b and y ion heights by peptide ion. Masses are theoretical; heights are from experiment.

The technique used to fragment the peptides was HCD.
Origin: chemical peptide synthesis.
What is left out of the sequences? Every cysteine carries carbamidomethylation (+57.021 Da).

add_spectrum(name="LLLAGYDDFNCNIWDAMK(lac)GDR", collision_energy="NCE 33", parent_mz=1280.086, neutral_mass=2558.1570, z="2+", data=[
    (175.119,63,"y1"),
    (227.175,84,"b2"),
    (340.259,21,"b3"),
    (347.167,37,"y3"),
    (411.297,7,"b4"),
    (547.283,40,"y4"),
    (678.324,24,"y5"),
    (749.361,100,"y6"),
    (864.388,59,"y7"),
    (1050.467,92,"y8"),
    (1163.551,35,"y9"),
    (1277.594,35,"y10")
])

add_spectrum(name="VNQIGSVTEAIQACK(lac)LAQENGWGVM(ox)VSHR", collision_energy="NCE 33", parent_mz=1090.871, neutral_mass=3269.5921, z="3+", data=[
    (175.119,52,"y1"),
    (214.119,40,"b2"),
    (312.178,29,"y2"),
    (342.177,88,"b3"),
    (399.210,69,"y3"),
    (455.261,8,"b4"),
    (498.278,100,"y4"),
    (579.777,5,"y10++"),
    (645.314,38,"y5"),
    (744.382,13,"y6"),
    (801.404,61,"y7"),
    (987.483,30,"y8"),
    (1015.980,30,"y17++"),
    (1044.504,43,"y9"),
    (1080.010,9,"y18++"),
    (1136.552,10,"y19++"),
    (1158.547,53,"y10"),
    (1172.070,6,"y20++"),
    (1236.592,7,"y21++"),
    (1264.116,9,"b23++"),
    (1287.115,8,"y22++"),
    (1387.168,29,"b25++"),
    (1408.676,13,"y25++"),
    (1959.916,10,"y16"),
    (2030.953,9,"y17")
])

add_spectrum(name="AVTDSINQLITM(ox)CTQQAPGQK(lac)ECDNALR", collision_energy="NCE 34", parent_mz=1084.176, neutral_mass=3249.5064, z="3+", data=[
    (171.113,45,"b2"),
    (175.119,100,"y1"),
    (272.160,92,"b3"),
    (288.203,38,"y2"),
    (359.240,23,"y3"),
    (473.283,72,"y4"),
    (474.219,22,"b5"),
    (942.489,43,"b9")
])

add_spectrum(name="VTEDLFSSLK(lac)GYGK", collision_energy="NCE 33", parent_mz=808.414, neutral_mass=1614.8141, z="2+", data=[
    (147.113,18,"y1"),
    (201.123,61,"b2"),
    (204.134,35,"y2"),
    (330.166,12,"b3"),
    (367.198,18,"y3"),
    (424.219,72,"y4"),
    (445.193,32,"b4"),
    (558.277,8,"b5"),
    (586.322,2,"y10++"),
    (624.335,60,"y5"),
    (737.419,22,"y6"),
    (824.451,38,"y7"),
    (911.483,100,"y8"),
    (1058.552,100,"y9"),
    (1171.636,26,"y10"),
    (1286.663,58,"y11"),
    (1415.705,22,"y12"),
    (1516.753,6,"y13")
])

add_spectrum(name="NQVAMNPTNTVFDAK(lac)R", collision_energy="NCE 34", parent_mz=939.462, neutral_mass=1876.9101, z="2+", data=[
    (175.119,100,"y1"),
    (243.109,89,"b2"),
    (342.177,57,"b3"),
    (413.214,23,"b4"),
    (446.272,40,"y3"),
    (1220.627,62,"y10"),
    (1334.670,29,"y11")
])

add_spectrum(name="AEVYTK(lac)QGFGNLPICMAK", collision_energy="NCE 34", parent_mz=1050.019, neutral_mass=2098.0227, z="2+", data=[
    (147.113,15,"y1"),
    (201.087,100,"b2"),
    (218.150,40,"y2"),
    (300.155,75,"b3"),
    (349.190,24,"y3"),
    (463.219,12,"b4"),
    (564.266,10,"b5"),
    (764.383,8,"b6"),
    (892.441,7,"b7"),
    (949.463,5,"b8"),
    (1003.506,12,"y9"),
    (1207.596,22,"y11"),
    (1380.679,3,"b12")
])

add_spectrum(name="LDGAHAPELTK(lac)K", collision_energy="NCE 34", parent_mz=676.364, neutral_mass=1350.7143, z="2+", data=[
    (147.113,39,"y1"),
    (229.118,8,"b2"),
    (286.140,17,"b3"),
    (347.229,39,"y2"),
    (357.177,4,"b4"),
    (448.277,22,"y3"),
    (494.236,32,"b5"),
    (498.280,18,"y8++"),
    (503.254,2,"b10++"),
    (533.798,4,"y9++"),
    (561.361,10,"y4"),
    (562.309,26,"y10++"),
    (565.273,61,"b6"),
    (603.312,4,"b11++"),
    (619.822,11,"y11++"),
    (690.403,3,"y5"),
    (787.456,100,"y6"),
    (791.368,10,"b8"),
    (858.493,53,"y7"),
    (904.452,11,"b9"),
    (995.552,19,"y8"),
    (1005.500,24,"b10"),
    (1123.611,3,"y10"),
    (1205.616,6,"b11"),
    (1238.638,3,"y11")
])

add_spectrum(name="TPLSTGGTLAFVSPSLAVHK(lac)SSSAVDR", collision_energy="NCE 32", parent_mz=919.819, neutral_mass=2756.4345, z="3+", data=[
    (175.119,77,"y1"),
    (199.108,67,"b2"),
    (274.145,1,"y5++"),
    (290.146,12,"y2"),
    (312.192,59,"b3"),
    (361.177,1,"y7++"),
    (389.214,11,"y3"),
    (399.224,49,"b4"),
    (460.251,1,"y4"),
    (461.235,4,"y8++"),
    (500.271,30,"b5"),
    (529.765,17,"y9++"),
    (547.283,16,"y5"),
    (557.293,5,"b6"),
    (579.299,9,"y10++"),
    (614.314,1,"b7"),
    (614.818,4,"y11++"),
    (634.315,11,"y6"),
    (671.360,21,"y12++"),
    (714.876,5,"y13++"),
    (715.362,22,"b8"),
    (721.348,63,"y7"),
    (763.402,36,"y14++"),
    (806.918,24,"y15++"),
    (828.446,5,"b9"),
    (856.452,34,"y16++"),
    (899.483,27,"b10"),
    (921.464,100,"y8"),
    (929.987,26,"y17++"),
    (965.505,22,"y18++"),
    (1022.047,11,"y19++"),
    (1046.552,15,"b11"),
    (1058.522,69,"y9"),
    (1072.571,15,"y20++"),
    (1101.082,3,"y21++"),
    (1129.592,20,"y22++"),
    (1145.620,6,"b12"),
    (1149.602,2,"b23++"),
    (1157.591,24,"y10"),
    (1180.116,23,"y23++"),
    (1185.121,3,"b24++"),
    (1223.632,20,"y24++"),
    (1228.628,42,"y11"),
    (1232.652,3,"b13"),
    (1280.174,3,"y25++"),
    (1341.712,12,"y12"),
    (1416.737,1,"b15"),
    (1525.797,43,"y14"),
    (1529.821,3,"b16"),
    (1612.829,52,"y15"),
    (1711.897,10,"y16"),
    (1858.966,7,"y17")
])

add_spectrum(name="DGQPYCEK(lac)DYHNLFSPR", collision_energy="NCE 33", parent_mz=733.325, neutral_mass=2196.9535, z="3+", data=[
    (173.056,47,"b2"),
    (175.119,26,"y1"),
    (272.172,25,"y2"),
    (301.114,24,"b3"),
    (359.204,36,"y3"),
    (435.733,13,"y7++"),
    (506.272,33,"y4"),
    (517.264,12,"y8++"),
    (561.230,3,"b5"),
    (574.778,7,"y9++"),
    (619.356,28,"y5"),
    (664.759,4,"b10++"),
    (674.836,15,"y10++"),
    (733.399,100,"y6"),
    (739.357,15,"y11++"),
    (870.458,34,"y7"),
    (1033.521,34,"y8"),
    (1148.548,38,"y9"),
    (1348.664,21,"y10"),
    (1477.707,14,"y11")
])

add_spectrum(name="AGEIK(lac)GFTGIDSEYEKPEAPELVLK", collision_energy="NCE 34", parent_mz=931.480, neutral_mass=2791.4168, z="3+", data=[
    (129.066,35,"b2"),
    (147.113,28,"y1"),
    (258.108,100,"b3"),
    (260.197,27,"y2"),
    (359.265,13,"y3"),
    (371.193,14,"b4"),
    (472.349,9,"y4"),
    (571.309,8,"b5"),
    (698.445,25,"y6"),
    (708.393,5,"y12++"),
    (769.482,16,"y7"),
    (816.430,5,"y14++"),
    (930.485,5,"y16++"),
    (995.577,72,"y9"),
    (1009.520,11,"y18++"),
    (1012.478,10,"b18++"),
    (1111.565,16,"y20++"),
    (1123.672,14,"y10"),
    (1211.623,7,"y21++"),
    (1252.715,11,"y11"),
    (1415.778,14,"y12"),
    (1544.821,5,"y13"),
    (1631.853,5,"y14"),
    (1746.880,6,"y15")
])

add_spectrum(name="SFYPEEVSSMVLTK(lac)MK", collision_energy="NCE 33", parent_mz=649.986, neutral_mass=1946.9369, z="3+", data=[
    (147.113,15,"y1"),
    (235.108,52,"b2"),
    (278.153,31,"y2"),
    (398.171,8,"b3"),
    (478.269,43,"y3"),
    (579.317,90,"y4"),
    (624.266,4,"b5"),
    (692.401,100,"y5"),
    (753.309,18,"b6"),
    (775.894,5,"y13++"),
    (791.470,62,"y6"),
    (852.377,10,"b7"),
    (922.510,19,"y7"),
    (1009.542,19,"y8"),
    (1026.442,8,"b9"),
    (1096.574,26,"y9"),
    (1157.482,4,"b10"),
    (1195.642,8,"y10"),
    (1324.685,9,"y11")
])

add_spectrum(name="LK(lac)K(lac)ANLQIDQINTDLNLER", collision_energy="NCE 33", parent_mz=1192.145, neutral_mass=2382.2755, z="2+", data=[
    (175.119,32,"y1"),
    (304.162,13,"y2"),
    (314.207,72,"b2"),
    (417.246,15,"y3"),
    (514.324,83,"b3"),
    (531.289,24,"y4"),
    (585.361,20,"b4"),
    (644.373,73,"y5"),
    (699.404,21,"b5"),
    (759.400,20,"y6"),
    (812.488,30,"b6"),
    (860.447,22,"y7"),
    (940.546,9,"b7"),
    (974.490,76,"y8"),
    (1053.630,3,"b8"),
    (1087.574,37,"y9"),
    (1215.633,64,"y10"),
    (1296.716,3,"b10"),
    (1330.660,100,"y11"),
    (1443.744,86,"y12"),
    (1571.802,60,"y13"),
    (1684.886,26,"y14"),
    (1798.929,26,"y15"),
    (1869.966,32,"y16")
])